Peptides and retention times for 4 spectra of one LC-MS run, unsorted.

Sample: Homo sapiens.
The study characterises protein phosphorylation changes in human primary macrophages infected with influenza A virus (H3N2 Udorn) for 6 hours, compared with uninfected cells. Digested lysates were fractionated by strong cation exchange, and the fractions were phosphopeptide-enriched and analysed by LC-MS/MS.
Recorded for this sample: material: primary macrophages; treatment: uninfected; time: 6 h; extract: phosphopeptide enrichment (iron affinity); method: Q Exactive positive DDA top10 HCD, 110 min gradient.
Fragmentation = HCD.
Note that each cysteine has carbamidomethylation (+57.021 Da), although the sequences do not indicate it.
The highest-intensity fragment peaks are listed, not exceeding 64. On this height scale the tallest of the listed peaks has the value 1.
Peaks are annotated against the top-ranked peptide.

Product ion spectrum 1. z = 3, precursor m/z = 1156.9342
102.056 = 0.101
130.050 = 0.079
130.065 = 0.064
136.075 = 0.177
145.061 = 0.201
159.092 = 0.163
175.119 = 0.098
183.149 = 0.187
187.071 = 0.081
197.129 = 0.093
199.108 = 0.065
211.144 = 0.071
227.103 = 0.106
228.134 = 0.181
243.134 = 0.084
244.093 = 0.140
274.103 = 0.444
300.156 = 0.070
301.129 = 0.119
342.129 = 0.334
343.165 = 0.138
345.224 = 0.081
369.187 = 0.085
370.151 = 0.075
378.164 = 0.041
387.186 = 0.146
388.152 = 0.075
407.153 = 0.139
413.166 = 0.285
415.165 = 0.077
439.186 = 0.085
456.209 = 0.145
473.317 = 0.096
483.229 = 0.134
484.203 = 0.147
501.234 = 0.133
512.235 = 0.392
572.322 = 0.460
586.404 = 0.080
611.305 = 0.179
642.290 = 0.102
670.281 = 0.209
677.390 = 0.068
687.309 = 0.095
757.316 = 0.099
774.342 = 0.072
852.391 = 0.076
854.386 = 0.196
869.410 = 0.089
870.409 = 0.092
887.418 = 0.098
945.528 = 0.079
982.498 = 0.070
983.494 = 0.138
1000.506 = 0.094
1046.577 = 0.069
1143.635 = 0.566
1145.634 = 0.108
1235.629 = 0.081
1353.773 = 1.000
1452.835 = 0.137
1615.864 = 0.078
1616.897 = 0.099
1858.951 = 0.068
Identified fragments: 175.119 y1; 345.224 y3; 473.317 y4; 586.404 y5; 945.528 y8; 1046.577 y9; 1143.635 y10; 572.322 y10++; 1353.773 y12; 677.390 y12++; 1452.835 y13; 145.061 b2; 274.103 b3; 387.186 b4; 501.234 b5; 687.309 b6; 774.342 b7; 887.418 b8; 1000.506 b9; 484.203 b5-NH3; 670.281 b6-NH3; 757.316 b7-NH3; 869.410 b8-H2O; 982.498 b9-H2O; 183.149 int. LP-CO; 187.071 int. GE; 197.129 int. VP; 199.108 int. PT; 211.144 int. LP; 227.103 int. PE; 228.134 int. LN; 243.134 int. EL; 244.093 int. QD; 300.156 int. GEL; 301.129 int. NW; 342.129 int. PED; 378.164 int. DYV; 407.153 int. QDY; 413.166 int. PEDA; 512.235 int. PEDAV; 611.305 int. PEDAVV; 102.056 immonium E; 136.075 immonium Y; 159.092 immonium W; 870.409 b8-H2O 13C
Match: SGELNWSLLPEDAVVQDYVPIPTTEELKAVR (0.99)
RT (min): 92.5

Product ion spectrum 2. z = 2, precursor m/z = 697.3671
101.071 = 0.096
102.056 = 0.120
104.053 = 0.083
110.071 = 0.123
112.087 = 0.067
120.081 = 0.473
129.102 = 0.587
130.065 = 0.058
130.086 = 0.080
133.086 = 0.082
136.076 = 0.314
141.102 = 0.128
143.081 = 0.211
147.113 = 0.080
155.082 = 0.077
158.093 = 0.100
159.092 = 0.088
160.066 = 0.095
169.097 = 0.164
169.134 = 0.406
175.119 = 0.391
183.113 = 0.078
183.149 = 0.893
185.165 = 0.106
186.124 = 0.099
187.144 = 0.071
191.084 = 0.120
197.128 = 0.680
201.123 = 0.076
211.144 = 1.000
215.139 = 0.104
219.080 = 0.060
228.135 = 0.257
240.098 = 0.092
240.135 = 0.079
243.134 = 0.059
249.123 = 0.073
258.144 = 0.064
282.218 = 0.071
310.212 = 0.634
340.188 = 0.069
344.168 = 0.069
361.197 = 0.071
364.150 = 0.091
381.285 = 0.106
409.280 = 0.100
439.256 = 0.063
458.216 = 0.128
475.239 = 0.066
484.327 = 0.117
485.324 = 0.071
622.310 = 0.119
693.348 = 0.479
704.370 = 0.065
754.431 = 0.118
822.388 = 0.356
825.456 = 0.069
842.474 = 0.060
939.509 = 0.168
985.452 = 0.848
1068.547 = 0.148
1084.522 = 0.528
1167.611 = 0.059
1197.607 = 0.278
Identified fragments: 175.119 y1; 361.197 y2; 475.239 y3; 622.310 y4; 693.348 y5; 822.388 y6; 985.452 y7; 1084.522 y8; 1197.607 y9; 197.128 b2; 310.212 b3; 409.280 b4; 158.093 y1-NH3; 344.168 y2-NH3; 458.216 y3-NH3; 169.134 a2; 282.218 a3; 381.285 a4; 183.149 int. PL-CO; 211.144 int. PL; 364.150 int. YEA; 102.056 immonium E; 112.087 immonium R-NH3; 120.081 immonium F; 136.076 immonium Y; 159.092 immonium W
Match: VPLVYEAFNWR (0.99)
RT (min): 87.7

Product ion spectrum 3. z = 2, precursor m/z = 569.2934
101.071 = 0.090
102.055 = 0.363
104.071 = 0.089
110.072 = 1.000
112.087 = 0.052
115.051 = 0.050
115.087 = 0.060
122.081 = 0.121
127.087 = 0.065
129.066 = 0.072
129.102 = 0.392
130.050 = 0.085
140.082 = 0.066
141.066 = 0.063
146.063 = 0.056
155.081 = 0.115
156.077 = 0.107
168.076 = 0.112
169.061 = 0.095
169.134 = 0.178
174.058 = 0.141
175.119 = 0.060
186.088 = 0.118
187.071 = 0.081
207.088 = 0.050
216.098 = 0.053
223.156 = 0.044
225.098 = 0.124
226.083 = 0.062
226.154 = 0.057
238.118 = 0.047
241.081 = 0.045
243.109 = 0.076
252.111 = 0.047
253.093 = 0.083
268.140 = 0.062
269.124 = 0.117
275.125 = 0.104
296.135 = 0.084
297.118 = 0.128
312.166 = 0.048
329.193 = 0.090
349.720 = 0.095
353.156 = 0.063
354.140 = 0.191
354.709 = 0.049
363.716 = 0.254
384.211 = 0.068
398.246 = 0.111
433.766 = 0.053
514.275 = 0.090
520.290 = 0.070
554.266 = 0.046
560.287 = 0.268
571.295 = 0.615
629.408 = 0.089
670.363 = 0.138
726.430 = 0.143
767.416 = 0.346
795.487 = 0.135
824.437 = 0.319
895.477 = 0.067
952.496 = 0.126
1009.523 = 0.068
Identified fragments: 175.119 y1; 329.193 y3; 514.275 y5; 571.295 y6; 670.363 y7; 767.416 y8; 384.211 y8++; 824.437 y9; 895.477 y10; 952.496 y11; 1009.523 y12; 186.088 b2; 243.109 b3; 312.166 y3-NH3; 554.266 y6-NH3; 168.076 b2-H2O; 169.061 b2-NH3; 225.098 b3-H2O; 226.083 b3-NH3; 296.135 b4-H2O; 297.118 b4-NH3; 353.156 b5-H2O; 354.140 b5-NH3; 101.071 a1; 560.287 parent-H2O++; 115.051 int. GG; 127.087 int. GP-CO; 129.066 int. GA; 155.081 int. GP; 112.087 immonium R-NH3
Match: QGGAGPVGGQGPR (0.99)
RT (min): 20.7

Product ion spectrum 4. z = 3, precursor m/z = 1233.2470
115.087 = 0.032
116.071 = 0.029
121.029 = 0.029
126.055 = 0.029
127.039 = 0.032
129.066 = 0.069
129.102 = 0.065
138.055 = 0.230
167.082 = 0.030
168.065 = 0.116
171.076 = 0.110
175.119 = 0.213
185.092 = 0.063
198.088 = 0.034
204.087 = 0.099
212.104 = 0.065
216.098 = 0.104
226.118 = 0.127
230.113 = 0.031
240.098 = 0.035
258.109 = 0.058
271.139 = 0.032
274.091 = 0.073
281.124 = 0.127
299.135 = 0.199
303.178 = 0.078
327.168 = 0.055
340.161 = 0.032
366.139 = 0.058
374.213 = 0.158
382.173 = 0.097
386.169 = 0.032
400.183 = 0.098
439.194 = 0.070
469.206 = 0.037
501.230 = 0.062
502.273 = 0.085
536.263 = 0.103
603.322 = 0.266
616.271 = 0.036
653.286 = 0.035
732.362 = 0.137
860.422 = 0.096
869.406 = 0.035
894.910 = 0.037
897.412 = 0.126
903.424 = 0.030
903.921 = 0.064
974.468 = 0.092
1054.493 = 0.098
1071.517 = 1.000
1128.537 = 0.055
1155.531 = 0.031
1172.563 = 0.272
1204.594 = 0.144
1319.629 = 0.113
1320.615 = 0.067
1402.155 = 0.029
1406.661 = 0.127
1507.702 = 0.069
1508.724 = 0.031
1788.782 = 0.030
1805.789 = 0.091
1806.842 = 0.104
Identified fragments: 175.119 y1; 303.178 y2; 374.213 y3; 502.273 y4; 603.322 y5; 732.362 y6; 860.422 y7; 974.468 y8; 1071.517 y9; 536.263 y9++; 1172.563 y10; 1319.629 y11; 1406.661 y12; 1507.702 y13; 903.424 y16++; 129.066 b2; 216.098 b3; 897.412 b10; 1204.594 b13; 1054.493 y9-NH3; 1155.531 y10-NH3; 894.910 y16-NH3++; 198.088 b3-H2O; 299.135 b4-H2O; 386.169 b5-H2O; 869.406 a10; 167.082 int. PS-H2O; 185.092 int. PS; 212.104 int. PN; 226.118 int. PQ; 230.113 int. QT; 240.098 int. QE-H2O; 258.109 int. QE; 327.168 int. PQT; 340.161 int. PNQ; 400.183 int. TPSN; 469.206 int. PNQE; 501.230 int. PQTSS; 903.921 y16++ 13C
Match: GASTSAAVDHPPLPQTSSSTPSNTSFTPNQETQAQR (0.99)
RT (min): 55.5